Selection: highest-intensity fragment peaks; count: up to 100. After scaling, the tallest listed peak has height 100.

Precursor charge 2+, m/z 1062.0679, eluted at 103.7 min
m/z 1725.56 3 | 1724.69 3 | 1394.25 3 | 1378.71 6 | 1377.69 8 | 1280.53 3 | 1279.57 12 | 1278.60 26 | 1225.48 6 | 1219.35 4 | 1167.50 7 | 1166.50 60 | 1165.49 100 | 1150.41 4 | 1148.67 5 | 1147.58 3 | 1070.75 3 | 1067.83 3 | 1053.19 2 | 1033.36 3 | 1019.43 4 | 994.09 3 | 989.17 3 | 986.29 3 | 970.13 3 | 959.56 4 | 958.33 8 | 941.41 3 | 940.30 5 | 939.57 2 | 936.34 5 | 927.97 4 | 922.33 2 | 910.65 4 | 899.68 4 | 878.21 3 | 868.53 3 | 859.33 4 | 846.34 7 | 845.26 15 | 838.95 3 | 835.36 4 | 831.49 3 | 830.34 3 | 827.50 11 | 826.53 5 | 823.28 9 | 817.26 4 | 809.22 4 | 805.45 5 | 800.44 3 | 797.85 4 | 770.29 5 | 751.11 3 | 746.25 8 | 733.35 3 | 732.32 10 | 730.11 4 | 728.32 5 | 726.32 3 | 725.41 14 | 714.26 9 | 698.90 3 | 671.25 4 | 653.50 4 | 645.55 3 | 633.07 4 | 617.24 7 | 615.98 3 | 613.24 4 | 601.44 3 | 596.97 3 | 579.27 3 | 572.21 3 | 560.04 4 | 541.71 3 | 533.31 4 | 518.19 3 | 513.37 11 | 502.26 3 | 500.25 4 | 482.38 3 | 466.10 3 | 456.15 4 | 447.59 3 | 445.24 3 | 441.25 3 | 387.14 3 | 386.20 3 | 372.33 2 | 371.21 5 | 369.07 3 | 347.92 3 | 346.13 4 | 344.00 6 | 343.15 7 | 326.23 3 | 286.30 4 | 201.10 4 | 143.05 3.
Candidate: IDGLTDMVIPELTPDGLPVK
Chance of being right: 99%
Modifications: none; Formula: C95H159N21O31S; Monoisotopic mass: 2122.1232 Da; Precursor mass error: -0.9 ppm; Intensity explained: 54%; Cleavages seen: 11 of 19; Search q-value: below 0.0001; Protein match: Cell surface protein (HMPREF0389_01230, D6GSZ3); Position in protein: 30-49; Organism: Filifactor alocis; Observed mass: 2122.121 Da; Order not shown by the fragments: I1-L4, D6-M7, P10-E11, P14-D15, P18-K20
Identified fragments:
a2 201.10
y3 343.15
a4 371.21
y4 456.15
b5 500.25
y5 513.37
y7 725.41
y7 isotope 726.32
b7-H2O 728.32
b7 746.25
a8 817.26
y8 826.53
b8-H2O 827.50
b8 845.26
b8 isotope 846.34
y9 939.57
b9-H2O 940.30
b9-H2O isotope 941.41
b9 958.33
y11-H2O 1147.58
y11 1165.49
y11 isotope 1166.50
y12 1278.60
y13 1377.69
y13 isotope 1378.71
y16 1724.69
y16 isotope 1725.56

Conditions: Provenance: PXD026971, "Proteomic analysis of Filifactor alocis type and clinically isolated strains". The sample analysed here came from Filifactor alocis. The study compares the whole proteomes of a Filifactor alocis reference strain and nine clinical oral isolates by label-free quantification, in triplicate cultures per strain. Strains carrying the RTX toxin gene ftxA are compared with strains lacking it. The sample: material: cells; medium: fastidious anaerobe agar; time: 3 days; extract: tryptic digest (PreOmics iST). Digest: trypsin. The mass spectrometer used was Orbitrap Fusion, with HCD as the fragmentation method. Fragments were measured at unit resolution, so match them within 0.5 m/z.